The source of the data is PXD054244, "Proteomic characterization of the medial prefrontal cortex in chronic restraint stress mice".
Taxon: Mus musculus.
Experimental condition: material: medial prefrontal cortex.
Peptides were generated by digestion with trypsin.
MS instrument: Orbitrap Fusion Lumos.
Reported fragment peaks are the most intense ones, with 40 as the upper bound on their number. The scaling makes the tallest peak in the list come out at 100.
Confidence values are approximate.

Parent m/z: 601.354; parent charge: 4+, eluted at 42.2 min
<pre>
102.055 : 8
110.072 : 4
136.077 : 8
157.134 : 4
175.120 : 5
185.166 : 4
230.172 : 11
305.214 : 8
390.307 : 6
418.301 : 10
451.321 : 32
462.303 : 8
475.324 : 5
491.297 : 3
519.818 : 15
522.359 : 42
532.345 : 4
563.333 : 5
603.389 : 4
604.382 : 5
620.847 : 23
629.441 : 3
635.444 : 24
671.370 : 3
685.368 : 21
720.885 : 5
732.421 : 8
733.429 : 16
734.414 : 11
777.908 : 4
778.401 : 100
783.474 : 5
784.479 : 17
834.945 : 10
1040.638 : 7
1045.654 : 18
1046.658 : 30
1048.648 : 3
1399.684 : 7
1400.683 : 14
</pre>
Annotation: 102.055 is imm E | 305.214 is cleaved tag | 451.321 is y1 | 462.303 is b2++ | 491.297 is b1 | 519.818 is b3++ | 522.359 is y2 | 563.333 is b4++ | 620.847 is b5++ | 635.444 is y3 | 685.368 is b6++ | 720.885 is b7++ | 778.401 is b8++ | 834.945 is b9++
Top candidate: [+304.2071]-WK[+304.2071]DSDEADLVLAK[+304.2071] - 99%
Mods: a TMTpro tag on the N-terminus, a TMTpro tag on K2 and a TMTpro tag on K13
Formula: C90[13C]21H179N19[15N]6O32
Bonds covered: 12 of 12
From protein: Chromobox protein homolog 3 (Cbx3, P23198)
Protein positions: 142-154